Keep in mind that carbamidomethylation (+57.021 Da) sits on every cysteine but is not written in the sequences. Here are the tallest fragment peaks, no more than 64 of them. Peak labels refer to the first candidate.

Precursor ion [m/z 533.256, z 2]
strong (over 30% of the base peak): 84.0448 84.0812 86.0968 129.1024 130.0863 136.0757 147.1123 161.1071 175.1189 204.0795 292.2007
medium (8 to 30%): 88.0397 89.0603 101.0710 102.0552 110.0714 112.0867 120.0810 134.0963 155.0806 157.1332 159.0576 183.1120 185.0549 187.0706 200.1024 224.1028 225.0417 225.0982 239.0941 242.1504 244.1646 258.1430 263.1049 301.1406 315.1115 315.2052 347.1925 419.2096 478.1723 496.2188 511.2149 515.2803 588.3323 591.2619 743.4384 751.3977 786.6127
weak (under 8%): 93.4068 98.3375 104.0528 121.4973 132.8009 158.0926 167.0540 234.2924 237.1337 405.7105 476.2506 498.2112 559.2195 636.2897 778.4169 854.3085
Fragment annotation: 147.11 = y1 | 347.19 = y3 | 588.33 = y5 | 751.40 = y6 | 315.11 = b2 | 478.17 = b3 | 591.26 = b4 | 129.10 = y1-H2O | 130.09 = y1-NH3 | 258.14 = y2-H2O | 159.06 = a1 | 476.25 = int(YLQA) | 84.04 = imm. E-H2O | 84.08 = imm. K-NH3 | 86.10 = imm. L/I | 101.07 = imm. Q | 102.06 = imm. E | 136.08 = imm. Y
Match: [Delta:H(2)C(2)]-CQYLQAEK 0.85
PTMs: an acetaldehyde adduct on the N-terminus
Calculated monoisotopic mass: 1064.4961 Da
Bonds covered: 5 of 7
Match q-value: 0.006
From protein: Myosin-9 (Myh9, Q62812)
Measured neutral mass: 1064.497 Da
Stretches of unproven order: C1-Q2, A6-E7

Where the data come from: Material from Rattus norvegicus was analysed. Experimental condition: material: bone marrow mesenchymal stem cells (lysate); pull-down: anti-IPO7 antibody; extract: immunoprecipitate. Peptides were generated by digestion with trypsin. The spectra were recorded on Q Exactive. Fragment m/z values are singly charged equivalents where a charge could be assigned, and as recorded otherwise.